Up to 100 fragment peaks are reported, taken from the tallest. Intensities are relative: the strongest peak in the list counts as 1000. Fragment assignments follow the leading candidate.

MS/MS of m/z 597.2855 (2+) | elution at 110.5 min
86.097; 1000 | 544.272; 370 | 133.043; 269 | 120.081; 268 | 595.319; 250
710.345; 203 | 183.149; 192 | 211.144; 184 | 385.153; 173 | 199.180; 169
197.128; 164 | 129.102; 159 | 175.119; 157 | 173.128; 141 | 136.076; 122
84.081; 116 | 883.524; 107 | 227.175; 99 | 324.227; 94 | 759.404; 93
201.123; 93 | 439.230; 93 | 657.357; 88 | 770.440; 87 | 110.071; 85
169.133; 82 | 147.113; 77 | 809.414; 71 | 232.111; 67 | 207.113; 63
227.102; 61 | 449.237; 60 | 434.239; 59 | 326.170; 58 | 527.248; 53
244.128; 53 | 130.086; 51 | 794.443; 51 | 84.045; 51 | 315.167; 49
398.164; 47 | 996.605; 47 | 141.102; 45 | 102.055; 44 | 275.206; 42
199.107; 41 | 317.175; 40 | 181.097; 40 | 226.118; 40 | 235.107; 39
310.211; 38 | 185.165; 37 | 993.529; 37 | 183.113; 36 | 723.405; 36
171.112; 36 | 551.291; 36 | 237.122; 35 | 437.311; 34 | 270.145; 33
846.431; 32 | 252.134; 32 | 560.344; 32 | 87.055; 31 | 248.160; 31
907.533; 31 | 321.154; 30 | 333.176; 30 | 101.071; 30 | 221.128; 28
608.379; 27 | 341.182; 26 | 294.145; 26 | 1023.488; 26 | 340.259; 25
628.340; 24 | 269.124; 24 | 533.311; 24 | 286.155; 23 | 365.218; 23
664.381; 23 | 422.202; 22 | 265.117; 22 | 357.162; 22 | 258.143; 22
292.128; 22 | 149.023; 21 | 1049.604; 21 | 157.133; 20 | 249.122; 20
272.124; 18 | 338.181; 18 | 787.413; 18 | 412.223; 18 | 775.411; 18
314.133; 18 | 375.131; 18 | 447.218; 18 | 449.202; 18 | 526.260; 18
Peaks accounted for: 175.119 y1 +R, 338.181 y2 +Y, 439.230 y3 +T, 595.319 y5 +GV, 710.345 y6 +D, 809.414 y7 +V, 385.153 b3 +(-17.03)-QLC(+57.02), 321.154 y2-NH3, 422.202 y3-NH3, 207.113 b2-H2O, 84.045 a1, 197.128 a2, 357.162 a3, 258.143 internal-GVT, 272.124 internal-VDG, 375.131 internal-C(+57.02)VD, 86.097 imm(L/I), 101.071 imm(Q), 133.043 imm(C(cam)), 136.076 imm(Y)
Sequences that fit: {"(-17.03)-QLC(+57.02)VDGVTYR": "very high, 99%"}
Modified residues: cyclisation to pyroglutamate on the N-terminus and carbamidomethylation on C3
Formula: C51H80N14O17S
Precursor mass error: +1.5 ppm
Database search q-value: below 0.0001
Protein's organism: Schistosoma mansoni
Observed mass: 1192.556 Da
Probable co-eluting peptide: VPLLLLPNGEK (2+), giving 147.113 y1, 310.211 b3, 333.176 y3, 447.218 y4, 544.272 y5, 657.357 y6, 770.440 y7, 883.524 y8, 996.605 y9

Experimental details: The sample was sourced from Schistosoma mansoni. Sample conditions: material: male head; time: adult, 45 days after mouse infection; sex: male. Peptides were produced with trypsin as the protease.